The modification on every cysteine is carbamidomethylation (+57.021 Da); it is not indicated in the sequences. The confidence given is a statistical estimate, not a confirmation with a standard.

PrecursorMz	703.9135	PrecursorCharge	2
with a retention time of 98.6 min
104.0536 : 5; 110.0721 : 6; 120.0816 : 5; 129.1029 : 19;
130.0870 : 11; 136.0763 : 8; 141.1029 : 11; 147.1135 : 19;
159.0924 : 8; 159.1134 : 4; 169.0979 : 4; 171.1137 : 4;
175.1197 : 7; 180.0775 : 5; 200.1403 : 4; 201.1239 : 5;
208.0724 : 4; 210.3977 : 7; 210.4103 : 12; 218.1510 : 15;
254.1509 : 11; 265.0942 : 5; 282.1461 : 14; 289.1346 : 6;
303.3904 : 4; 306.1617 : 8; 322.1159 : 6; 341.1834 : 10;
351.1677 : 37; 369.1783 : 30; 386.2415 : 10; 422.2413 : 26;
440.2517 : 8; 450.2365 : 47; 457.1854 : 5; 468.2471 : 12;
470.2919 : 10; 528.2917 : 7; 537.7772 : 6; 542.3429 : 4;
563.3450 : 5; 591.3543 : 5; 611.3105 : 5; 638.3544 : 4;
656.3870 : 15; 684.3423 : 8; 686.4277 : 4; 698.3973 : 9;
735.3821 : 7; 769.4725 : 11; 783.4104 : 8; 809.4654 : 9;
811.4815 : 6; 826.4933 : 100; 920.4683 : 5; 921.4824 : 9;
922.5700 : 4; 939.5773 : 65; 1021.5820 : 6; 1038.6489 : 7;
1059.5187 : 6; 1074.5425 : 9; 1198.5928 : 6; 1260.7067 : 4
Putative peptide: (-17.03)-QGISVIGLNRPAAK
Confidence in the match: 0.99
Next best: none close
Modifications: cyclisation to pyroglutamate on the N-terminus | Elemental formula: C62H107N19O18 | Precursor error: +5.9 ppm | Share of listed intensity explained: 69% | Residues whose order the peaks leave open: Q1-I3, P11-A12
Matched peaks:
- y1-H2O, 129.1029
- y1-NH3, 130.0870
- int PA-CO, 141.1029
- y1, 147.1135
- int PA, 169.0979
- int GI, 171.1137
- y2-H2O, 200.1403
- y2-NH3, 201.1239
- y2, 218.1510
- a3, 254.1509
- b3, 282.1461
- a4, 341.1834
- b4-H2O, 351.1677
- b4, 369.1783
- y4, 386.2415
- a5, 440.2517
- b5-H2O, 450.2365
- b5, 468.2471
- y9++, 470.2919
- y5, 542.3429
- y11++, 563.3450
- b7, 638.3544
- y6, 656.3870
- y7, 769.4725
- y8-NH3, 809.4654
- y8, 826.4933
- y9, 939.5773
- b10, 1021.5820
- y10, 1038.6489
- b13, 1260.7067
Looks chimeric with: WFGPHVAYTMAK (2+), giving y6 684.3423, y7 783.4104, y8 920.4683, y10 1074.5425

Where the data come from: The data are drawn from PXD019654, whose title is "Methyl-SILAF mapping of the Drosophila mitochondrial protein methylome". Sampled organism(s): Drosophila melanogaster. Digestion: trypsin. The fragmentation method was HCD.